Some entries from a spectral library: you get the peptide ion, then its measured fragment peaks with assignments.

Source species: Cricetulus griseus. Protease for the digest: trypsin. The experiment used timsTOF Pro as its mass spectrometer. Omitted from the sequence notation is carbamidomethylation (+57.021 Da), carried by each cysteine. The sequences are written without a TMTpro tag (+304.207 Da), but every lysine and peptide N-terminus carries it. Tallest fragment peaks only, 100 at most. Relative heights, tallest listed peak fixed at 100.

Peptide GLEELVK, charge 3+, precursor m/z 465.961
259.264 ; intensité 100
257.258 ; intensité 93
255.251 ; intensité 93
265.284 ; intensité 93
261.269 ; intensité 88
253.244 ; intensité 76
604.363 ; intensité 30 [b3+]
451.320 ; intensité 22 [y1+]
733.400 ; intensité 14 [b4+]
447.325 ; intensité 14 [a2+]
362.235 ; intensité 11 [b1+]
475.319 ; intensité 9 [b2+]
102.051 ; intensité 8
705.408 ; intensité 8 [a4+]
576.364 ; intensité 7 [a3+]
321.073 ; intensité 6
231.094 ; intensité 5
139.056 ; intensité 4
317.141 ; intensité 4
305.214 ; intensité 4 [tag ion]
474.322 ; intensité 3
120.077 ; intensité 3
160.059 ; intensité 3
361.248 ; intensité 3
141.074 ; intensité 3
550.395 ; intensité 3 [y2+]
233.039 ; intensité 3
178.073 ; intensité 2
115.040 ; intensité 2
182.094 ; intensité 2
463.221 ; intensité 2
343.296 ; intensité 2
221.100 ; intensité 2
118.043 ; intensité 2
345.289 ; intensité 2
184.123 ; intensité 2
168.147 ; intensité 2
197.132 ; intensité 2
434.178 ; intensité 1
715.387 ; intensité 1 [b4-H2O+]
641.412 ; intensité 1
663.476 ; intensité 1 [y3+]
522.360 ; intensité 1
669.446 ; intensité 1
405.092 ; intensité 1
547.349 ; intensité 1
623.302 ; intensité 1
371.134 ; intensité 1
704.417 ; intensité 1
609.391 ; intensité 1
418.302 ; intensité 1
290.186 ; intensité 1
212.038 ; intensité 1
239.108 ; intensité 1
Certainty: good, 95%

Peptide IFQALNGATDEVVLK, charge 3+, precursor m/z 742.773
259.264 ; intensité 100
263.276 ; intensité 96
255.250 ; intensité 94
265.284 ; intensité 94
253.244 ; intensité 82
764.460 ; intensité 70 [b4+]
120.081 ; intensité 49 [imm F]
564.403 ; intensité 48 [y2+]
663.472 ; intensité 41 [y3+]
693.422 ; intensité 37 [b3+]
451.318 ; intensité 29 [y1+]
1048.602 ; intensité 29 [b7+]
877.546 ; intensité 24 [b5+]
418.300 ; intensité 21 [b1+]
136.077 ; intensité 17
565.365 ; intensité 16 [b2+]
665.445 ; intensité 16
991.589 ; intensité 12 [b6+]
1319.763 ; intensité 12
343.148 ; intensité 12
939.471 ; intensité 11
287.150 ; intensité 10
309.163 ; intensité 9
183.110 ; intensité 9
257.126 ; intensité 8
1119.652 ; intensité 8 [b8+]
1317.710 ; intensité 8 [b10-H2O+]
189.090 ; intensité 8
313.238 ; intensité 7
185.062 ; intensité 7
1517.834 ; intensité 7
345.236 ; intensité 7
199.105 ; intensité 6
1446.745 ; intensité 6 [b11-H2O+]
678.426 ; intensité 6
691.241 ; intensité 6
762.535 ; intensité 6 [y4+]
606.385 ; intensité 6
749.458 ; intensité 6
275.139 ; intensité 6
253.108 ; intensité 6
145.074 ; intensité 6
361.114 ; intensité 5
702.372 ; intensité 5
341.146 ; intensité 5
580.341 ; intensité 5
156.091 ; intensité 4
201.122 ; intensité 4
846.517 ; intensité 4
505.329 ; intensité 4
747.435 ; intensité 4 [b4-NH3+]
1006.609 ; intensité 4 [y6+]
1272.767 ; intensité 4
677.410 ; intensité 4
347.716 ; intensité 3
1177.660 ; intensité 3
763.463 ; intensité 3
772.489 ; intensité 3
1184.664 ; intensité 3
781.485 ; intensité 3
390.301 ; intensité 3 [a1+]
182.052 ; intensité 3
227.102 ; intensité 3
562.348 ; intensité 3
824.414 ; intensité 3
645.369 ; intensité 3
1107.649 ; intensité 3 [y7+]
461.305 ; intensité 3
395.184 ; intensité 3
963.592 ; intensité 3 [a6+]
727.401 ; intensité 3
433.166 ; intensité 3
347.211 ; intensité 2
484.176 ; intensité 2
1428.717 ; intensité 2
459.182 ; intensité 2
582.388 ; intensité 2
891.572 ; intensité 2 [y5+]
406.262 ; intensité 2
311.172 ; intensité 2
230.169 ; intensité 2
413.229 ; intensité 2
422.208 ; intensité 2
339.197 ; intensité 2
463.306 ; intensité 2
1632.876 ; intensité 2
876.541 ; intensité 2
641.400 ; intensité 2
991.489 ; intensité 2
752.442 ; intensité 2
702.445 ; intensité 2
724.449 ; intensité 2
1057.486 ; intensité 2
415.241 ; intensité 2
1063.533 ; intensité 2
519.344 ; intensité 2
703.387 ; intensité 2
820.474 ; intensité 2
1137.619 ; intensité 2
245.100 ; intensité 2
Certainty: firm, 99%